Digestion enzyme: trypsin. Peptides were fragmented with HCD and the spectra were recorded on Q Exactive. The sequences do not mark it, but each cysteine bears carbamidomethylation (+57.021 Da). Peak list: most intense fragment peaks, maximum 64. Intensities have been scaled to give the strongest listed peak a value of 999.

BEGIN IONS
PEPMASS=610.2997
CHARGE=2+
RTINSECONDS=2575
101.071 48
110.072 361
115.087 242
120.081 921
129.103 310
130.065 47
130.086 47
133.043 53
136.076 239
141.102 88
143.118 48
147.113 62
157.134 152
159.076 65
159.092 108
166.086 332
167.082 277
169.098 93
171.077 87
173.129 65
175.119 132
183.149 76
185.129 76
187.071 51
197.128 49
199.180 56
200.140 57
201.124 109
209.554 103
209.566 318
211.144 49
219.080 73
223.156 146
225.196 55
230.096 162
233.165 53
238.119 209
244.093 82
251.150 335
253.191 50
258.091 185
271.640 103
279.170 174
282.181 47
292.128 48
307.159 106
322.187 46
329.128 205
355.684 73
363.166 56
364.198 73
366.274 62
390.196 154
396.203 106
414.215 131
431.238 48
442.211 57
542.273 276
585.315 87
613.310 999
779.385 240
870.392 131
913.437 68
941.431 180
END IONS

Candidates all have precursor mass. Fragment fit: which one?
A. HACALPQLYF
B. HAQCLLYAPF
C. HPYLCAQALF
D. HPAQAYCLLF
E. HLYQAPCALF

Option E, HLYQAPCALF.

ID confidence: 99%
Explained peaks: b5 (613.31); F immonium (120.08); H immonium (110.07); b2 (251.15); y1 (166.09); b4 (542.27); Y immonium (136.08); internal APC (329.13); internal PC (258.09); b8 (941.43); y2 (279.17); internal PC-CO (230.10); internal AL-CO (157.13); a2 (223.16); b3 (414.22); b7 (870.39); b3-H2O (396.20); b5^2 (307.16); internal AP (169.10); internal AP-CO (141.10); a5 (585.32); internal AL (185.13); b6^2 (355.68); a8 (913.44); internal PCAL (442.21); internal YQA (363.17); C(cam) immonium (133.04); Q immonium (101.07); internal YQ (292.13)